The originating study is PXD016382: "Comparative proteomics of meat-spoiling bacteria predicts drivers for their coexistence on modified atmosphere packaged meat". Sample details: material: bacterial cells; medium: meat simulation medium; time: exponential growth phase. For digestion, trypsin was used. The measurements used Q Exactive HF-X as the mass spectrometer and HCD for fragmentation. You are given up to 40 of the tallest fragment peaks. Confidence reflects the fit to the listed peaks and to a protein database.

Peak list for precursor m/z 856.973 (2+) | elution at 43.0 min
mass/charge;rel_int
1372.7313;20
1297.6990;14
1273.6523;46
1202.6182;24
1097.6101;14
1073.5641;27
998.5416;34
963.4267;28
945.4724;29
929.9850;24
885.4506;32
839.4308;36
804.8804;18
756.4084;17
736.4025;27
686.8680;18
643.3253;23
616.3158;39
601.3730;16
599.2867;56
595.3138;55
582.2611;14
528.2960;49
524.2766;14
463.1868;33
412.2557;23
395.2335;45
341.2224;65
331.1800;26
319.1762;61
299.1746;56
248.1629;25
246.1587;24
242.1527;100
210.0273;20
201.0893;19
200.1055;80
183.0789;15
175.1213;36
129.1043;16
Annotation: {"y(1)": 175.12, "b(2)": 242.15, "y(2)": 246.16, "b(3)": 341.22, "y(5)": 601.37, "y(12)^2": 686.87, "y(13)^2": 736.40, "y(8)": 945.47, "y(9)": 1073.56, "y(10)": 1202.62, "y(11)": 1273.65, "y(12)": 1372.73}
Proposed sequence: LQVVAEKNDDILEAR, probability 0.99
Formula: C73H125N21O26 | Explained intensity: 33% | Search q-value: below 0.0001 | Species: Leuconostoc gelidum | Precursor neutral mass: 1711.931 Da | Order not shown by the fragments: L1-Q2, N8-D10, I11-E13